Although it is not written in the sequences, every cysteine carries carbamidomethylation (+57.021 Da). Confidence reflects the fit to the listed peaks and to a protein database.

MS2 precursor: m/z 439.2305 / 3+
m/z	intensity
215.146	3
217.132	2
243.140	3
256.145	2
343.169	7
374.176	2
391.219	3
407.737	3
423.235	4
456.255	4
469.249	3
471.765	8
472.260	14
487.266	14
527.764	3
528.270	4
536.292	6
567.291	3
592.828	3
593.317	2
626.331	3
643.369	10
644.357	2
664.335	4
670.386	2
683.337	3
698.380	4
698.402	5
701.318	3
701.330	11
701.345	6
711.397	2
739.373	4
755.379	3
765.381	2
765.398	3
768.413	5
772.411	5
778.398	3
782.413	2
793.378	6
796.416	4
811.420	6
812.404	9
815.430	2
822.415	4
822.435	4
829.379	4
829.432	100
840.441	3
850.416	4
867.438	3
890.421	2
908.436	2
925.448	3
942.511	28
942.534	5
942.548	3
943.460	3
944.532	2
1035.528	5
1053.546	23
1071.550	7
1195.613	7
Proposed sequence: MLEIGERPWGK
P(correct): 0.99
Formula: C59H94N16O16S
Theoretical neutral mass: 1314.6754 Da
Bond coverage: 7 of 10
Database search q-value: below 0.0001
Order not shown by the fragments: P8-K11
Marked peaks: 374.176 [b3], 469.249 [b4-H2O], 471.765 [y8²⁺], 487.266 [b4], 527.764 [y9-NH3²⁺], 528.270 [y9-NH3²⁺ isotope], 536.292 [y9²⁺], 592.828 [y10²⁺], 626.331 [y5-NH3], 643.369 [y5], 755.379 [y6-NH3], 772.411 [y6], 811.420 [b7-H2O], 812.404 [b7-NH3], 829.432 [b7], 942.511 [y8], 1053.546 [y9-H2O], 1071.550 [y9]

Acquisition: The sample under study is from Chryseobacterium nematophagum. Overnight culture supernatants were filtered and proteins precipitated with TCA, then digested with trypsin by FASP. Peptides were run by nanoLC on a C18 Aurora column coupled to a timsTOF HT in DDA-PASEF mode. Sample details: material: culture supernatant (secreted proteins); time: overnight culture; extract: TCA precipitation. Protein cleavage by trypsin. Measured on timsTOF HT.